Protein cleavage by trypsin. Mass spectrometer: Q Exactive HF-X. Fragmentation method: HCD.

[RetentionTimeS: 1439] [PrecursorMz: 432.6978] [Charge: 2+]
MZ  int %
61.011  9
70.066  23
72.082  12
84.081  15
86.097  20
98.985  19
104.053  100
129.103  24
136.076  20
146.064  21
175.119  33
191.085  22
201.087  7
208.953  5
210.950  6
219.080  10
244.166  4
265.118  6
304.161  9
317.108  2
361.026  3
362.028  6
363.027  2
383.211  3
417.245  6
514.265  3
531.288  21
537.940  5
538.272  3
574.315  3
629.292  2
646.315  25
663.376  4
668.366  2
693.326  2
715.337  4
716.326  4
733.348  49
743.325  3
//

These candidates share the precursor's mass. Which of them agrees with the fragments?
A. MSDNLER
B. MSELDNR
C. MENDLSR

Choice A (MSDNLER).

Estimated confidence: confident
Fragment assignments: {"104.053": "imm M", "733.348": "y6", "175.119": "y1", "646.315": "y5", "191.085": "a2", "531.288": "y4", "86.097": "imm L/I", "219.080": "b2", "304.161": "y2", "417.245": "y3", "716.326": "y6-NH3", "715.337": "y6-H2O", "514.265": "y4-NH3", "317.108": "int(SDN)", "629.292": "y5-NH3"}